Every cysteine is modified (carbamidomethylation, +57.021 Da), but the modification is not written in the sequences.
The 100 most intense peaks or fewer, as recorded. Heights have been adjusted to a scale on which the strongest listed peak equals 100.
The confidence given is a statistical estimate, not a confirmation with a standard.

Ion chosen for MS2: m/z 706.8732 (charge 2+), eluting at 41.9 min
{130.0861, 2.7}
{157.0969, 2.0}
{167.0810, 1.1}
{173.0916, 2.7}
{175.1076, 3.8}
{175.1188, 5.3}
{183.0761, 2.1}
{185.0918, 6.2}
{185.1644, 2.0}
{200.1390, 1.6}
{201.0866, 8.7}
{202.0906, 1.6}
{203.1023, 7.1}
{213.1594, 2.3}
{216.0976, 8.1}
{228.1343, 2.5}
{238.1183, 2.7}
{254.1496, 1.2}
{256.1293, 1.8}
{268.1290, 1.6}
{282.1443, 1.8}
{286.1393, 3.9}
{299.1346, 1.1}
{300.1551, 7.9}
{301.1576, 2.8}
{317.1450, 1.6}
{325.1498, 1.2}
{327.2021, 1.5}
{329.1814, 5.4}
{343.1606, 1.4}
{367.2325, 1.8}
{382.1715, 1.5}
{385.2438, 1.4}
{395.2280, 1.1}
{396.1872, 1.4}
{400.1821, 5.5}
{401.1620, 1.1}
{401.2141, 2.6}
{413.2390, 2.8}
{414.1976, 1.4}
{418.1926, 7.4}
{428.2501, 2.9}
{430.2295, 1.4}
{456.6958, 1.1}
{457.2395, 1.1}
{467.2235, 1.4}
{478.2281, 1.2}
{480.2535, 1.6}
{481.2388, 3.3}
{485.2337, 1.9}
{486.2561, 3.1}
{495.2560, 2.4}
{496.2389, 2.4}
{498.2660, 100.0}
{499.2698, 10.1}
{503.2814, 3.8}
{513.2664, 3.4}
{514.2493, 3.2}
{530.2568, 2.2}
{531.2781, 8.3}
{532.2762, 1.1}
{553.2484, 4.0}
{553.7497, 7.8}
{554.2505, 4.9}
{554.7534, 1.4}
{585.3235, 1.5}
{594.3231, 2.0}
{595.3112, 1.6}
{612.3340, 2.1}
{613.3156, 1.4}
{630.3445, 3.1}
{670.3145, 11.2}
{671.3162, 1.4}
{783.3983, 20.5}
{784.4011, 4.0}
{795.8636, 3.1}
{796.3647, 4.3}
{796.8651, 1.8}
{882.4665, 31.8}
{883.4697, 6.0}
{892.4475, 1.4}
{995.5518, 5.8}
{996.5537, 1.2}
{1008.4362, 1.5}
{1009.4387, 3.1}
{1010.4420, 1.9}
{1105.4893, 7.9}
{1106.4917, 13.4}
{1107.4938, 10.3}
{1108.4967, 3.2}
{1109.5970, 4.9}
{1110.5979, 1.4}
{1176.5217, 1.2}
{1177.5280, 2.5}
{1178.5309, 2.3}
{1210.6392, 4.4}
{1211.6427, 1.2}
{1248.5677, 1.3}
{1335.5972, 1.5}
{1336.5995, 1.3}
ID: TTTNIVIGDPPER (99%)
Formula: C60H101N17O22
Monoisotopic mass: 1411.7307 Da
Share of listed intensity explained: 65%
Bond coverage: 8 of 12
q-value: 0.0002
Precursor neutral mass: 1411.732 Da
Order taken from the database: T3-N4, G8-D9, P11-E12
Annotated peaks: 175.1076: a2+ | 175.1188: y1+ | 185.0918: b2-H2O+ | 185.1644: int IV-CO | 200.1390: int NI-CO | 203.1023: b2+ | 213.1594: int IV | 216.0976: int TN | 228.1343: int NI | 286.1393: b3-H2O+ | 299.1346: int TTN-H2O | 317.1450: int TTN | 327.2021: int NIV | 329.1814: int TNI | 400.1821: b4-H2O+ | 401.1620: b4-NH3+ | 401.2141: y3+ | 418.1926: b4+ | 428.2501: int TNIV | 430.2295: int TTNI | 480.2535: y4-H2O+ | 481.2388: y4-NH3+ | 498.2660: y4+ | 499.2698: y4+ isotope | 503.2814: a5+ | 513.2664: b5-H2O+ | 514.2493: b5-NH3+ | 531.2781: b5+ | 532.2762: b5+ isotope | 612.3340: b6-H2O+ | 613.3156: b6-NH3+ | 630.3445: b6+ | 670.3145: y6+ | 671.3162: y6+ isotope | 783.3983: y7+ | 784.4011: y7+ isotope | 882.4665: y8+ | 883.4697: y8+ isotope | 995.5518: y9+ | 996.5537: y9+ isotope | 1210.6392: y11+ | 1211.6427: y11+ isotope
Probable co-eluting peptide: EAVILPSASAAPPHEDEPER, 3+, precursor 705.68. Ions: 201.0866: b2+ | 300.1551: b3+ | 413.2390: b4+ | 530.2568: y4+ | 1008.4362: y8+ | 1105.4893: y9+ | 1176.5217: y10+

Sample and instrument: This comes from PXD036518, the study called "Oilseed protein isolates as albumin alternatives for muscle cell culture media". Sample conditions: organism: Brassica napus; material: rapeseed protein isolate; extract: alkaline extraction, acid precipitation, soluble at pH 7.2, ultrafiltration 3 kDa. Enzymatic digestion was performed using trypsin. Fragment spectra were generated by HCD and measured on Orbitrap Exploris 480.